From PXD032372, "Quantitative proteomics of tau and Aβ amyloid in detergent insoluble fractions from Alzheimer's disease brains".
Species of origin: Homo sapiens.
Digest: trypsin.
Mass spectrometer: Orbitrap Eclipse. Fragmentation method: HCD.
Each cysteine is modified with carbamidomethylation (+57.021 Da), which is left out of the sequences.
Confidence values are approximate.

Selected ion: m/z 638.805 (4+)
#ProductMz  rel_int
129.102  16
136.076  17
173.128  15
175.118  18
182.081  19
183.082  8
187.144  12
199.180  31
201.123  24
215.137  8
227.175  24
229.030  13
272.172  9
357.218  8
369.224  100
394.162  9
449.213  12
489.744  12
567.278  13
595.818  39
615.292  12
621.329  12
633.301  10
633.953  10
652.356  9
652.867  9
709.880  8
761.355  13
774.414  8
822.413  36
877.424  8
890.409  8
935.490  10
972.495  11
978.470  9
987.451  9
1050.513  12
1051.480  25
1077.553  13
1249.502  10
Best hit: ERYPSQEDEDLPPRNEIDPPR (prob. 99%)
Formula: C108H166N32O40
Matched intensity: 46%
Backbone bonds with an ion: 10 of 20
Protein's organism: Homo sapiens
Order not shown by the fragments: E1-Y3, P4-S5, D8-E9, P12-D18
What each peak is: imm. Y (136.076); y1 (175.118); y2 (272.172); y3 (369.224); b3 (449.213); y10++ (595.818); b5-H2O (615.292); b5 (633.301); y11++ (652.356); y12++ (709.880); b6 (761.355); y7-H2O (822.413); b7 (890.409); b10 (1249.502)